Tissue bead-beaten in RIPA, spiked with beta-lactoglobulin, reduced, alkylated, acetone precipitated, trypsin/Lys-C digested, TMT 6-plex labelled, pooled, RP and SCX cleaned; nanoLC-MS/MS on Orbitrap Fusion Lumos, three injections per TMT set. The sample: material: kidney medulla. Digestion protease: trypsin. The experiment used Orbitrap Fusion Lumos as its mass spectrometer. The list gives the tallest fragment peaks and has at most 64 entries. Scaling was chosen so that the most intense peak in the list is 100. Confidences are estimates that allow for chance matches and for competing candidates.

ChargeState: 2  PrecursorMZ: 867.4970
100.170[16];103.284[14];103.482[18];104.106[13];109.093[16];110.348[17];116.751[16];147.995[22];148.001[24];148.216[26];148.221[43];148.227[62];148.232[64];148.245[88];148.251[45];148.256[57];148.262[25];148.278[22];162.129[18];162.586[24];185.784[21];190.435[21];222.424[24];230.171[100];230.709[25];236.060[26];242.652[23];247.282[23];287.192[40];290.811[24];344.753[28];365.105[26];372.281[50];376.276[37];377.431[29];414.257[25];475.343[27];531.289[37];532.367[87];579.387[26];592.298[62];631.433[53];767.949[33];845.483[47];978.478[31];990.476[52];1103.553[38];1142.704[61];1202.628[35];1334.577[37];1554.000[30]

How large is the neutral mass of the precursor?
1732.979 Da, where the mass equals 2 times (m/z − 1.00728).

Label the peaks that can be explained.
| m/z | ion |
|---|---|
| 376.28 | y(1) |
| 475.34 | y(2) |
| 532.37 | y(3) |
| 631.43 | y(4) |
| 1142.70 | y(9) |
| 592.30 | b(3) |
| 990.48 | b(7) |
| 1103.55 | b(8) |
| 1202.63 | b(9) |
| 414.26 | b(2)-H2O |
| 230.17 | whole tag |

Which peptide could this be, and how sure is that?
[+229.1629]-TTC[+57.0215]PAETLVGVK[+229.1629]
Conf.: near certain, 99%

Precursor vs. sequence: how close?
Since the calculated m/z is 867.4972, the error works out to -0.3 ppm.